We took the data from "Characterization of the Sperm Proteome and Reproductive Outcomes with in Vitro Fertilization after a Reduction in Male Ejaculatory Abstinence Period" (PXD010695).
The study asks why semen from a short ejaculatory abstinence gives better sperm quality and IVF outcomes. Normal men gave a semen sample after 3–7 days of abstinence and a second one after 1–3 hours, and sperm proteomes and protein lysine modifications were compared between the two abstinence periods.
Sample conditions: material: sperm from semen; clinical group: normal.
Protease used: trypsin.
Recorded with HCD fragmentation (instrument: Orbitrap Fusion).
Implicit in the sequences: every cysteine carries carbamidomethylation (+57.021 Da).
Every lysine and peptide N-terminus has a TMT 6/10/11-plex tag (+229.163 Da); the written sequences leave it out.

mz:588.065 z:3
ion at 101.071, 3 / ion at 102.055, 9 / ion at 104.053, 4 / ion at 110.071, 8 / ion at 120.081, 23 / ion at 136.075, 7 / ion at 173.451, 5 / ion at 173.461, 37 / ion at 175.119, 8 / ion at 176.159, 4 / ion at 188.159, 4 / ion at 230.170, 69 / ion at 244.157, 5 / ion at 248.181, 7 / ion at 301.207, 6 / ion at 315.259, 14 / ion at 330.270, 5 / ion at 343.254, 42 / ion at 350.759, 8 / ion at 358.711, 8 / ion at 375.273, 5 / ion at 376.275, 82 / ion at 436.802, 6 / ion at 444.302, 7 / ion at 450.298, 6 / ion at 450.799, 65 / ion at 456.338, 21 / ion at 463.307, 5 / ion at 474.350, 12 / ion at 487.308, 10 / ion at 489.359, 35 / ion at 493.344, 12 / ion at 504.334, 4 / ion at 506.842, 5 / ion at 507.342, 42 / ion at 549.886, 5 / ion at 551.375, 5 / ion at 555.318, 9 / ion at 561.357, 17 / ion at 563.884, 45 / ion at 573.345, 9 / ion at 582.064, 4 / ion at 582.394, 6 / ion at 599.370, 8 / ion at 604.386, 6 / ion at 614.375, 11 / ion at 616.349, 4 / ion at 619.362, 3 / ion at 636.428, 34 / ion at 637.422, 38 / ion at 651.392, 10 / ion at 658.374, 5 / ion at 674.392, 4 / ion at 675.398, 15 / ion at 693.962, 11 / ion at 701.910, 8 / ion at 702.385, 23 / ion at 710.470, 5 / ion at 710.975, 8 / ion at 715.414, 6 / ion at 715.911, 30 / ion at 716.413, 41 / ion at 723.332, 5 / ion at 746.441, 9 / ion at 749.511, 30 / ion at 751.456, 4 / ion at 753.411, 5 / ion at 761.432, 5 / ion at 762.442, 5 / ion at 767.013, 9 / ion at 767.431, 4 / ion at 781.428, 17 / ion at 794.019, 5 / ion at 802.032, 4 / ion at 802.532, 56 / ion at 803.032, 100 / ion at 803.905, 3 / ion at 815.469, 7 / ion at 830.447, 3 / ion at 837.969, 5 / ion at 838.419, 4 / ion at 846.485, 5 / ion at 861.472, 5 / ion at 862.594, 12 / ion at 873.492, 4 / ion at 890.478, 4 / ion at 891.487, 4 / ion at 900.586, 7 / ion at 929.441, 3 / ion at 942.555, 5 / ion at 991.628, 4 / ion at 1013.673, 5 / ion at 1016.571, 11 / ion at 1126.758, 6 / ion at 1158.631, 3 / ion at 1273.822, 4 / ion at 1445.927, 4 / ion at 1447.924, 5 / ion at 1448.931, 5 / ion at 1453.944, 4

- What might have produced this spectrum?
  LKAEILFLK (confidence 99%)

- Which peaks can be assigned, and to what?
  376.275 y1 | 230.170 whole tag | 450.799 b4^2 | 563.884 b6^2 | 507.342 b5^2 | 343.254 b1 | 637.422 b7^2 | 489.359 y2 | 636.428 y3 | 749.511 y4 | 120.081 immonium F | 315.259 a1 | 862.594 y5 | 693.962 b8^2 | 102.055 immonium E | 710.975 y8^2 M+1 | 350.759 b2^2 | 900.586 b4 | 1126.758 b6 | 582.394 precursor-17^3 | 1013.673 b5 | 710.470 y8^2 | 1273.822 b7 | 582.064 precursor-18^3
Likely interfering peptide: TIEELEKEMLNGQK/4 at m/z 588.09, with 444.302 b2 | 504.334 y2 | 561.357 y3 | 573.345 b3 | 675.398 y4 | 702.385 b4 | 815.469 b5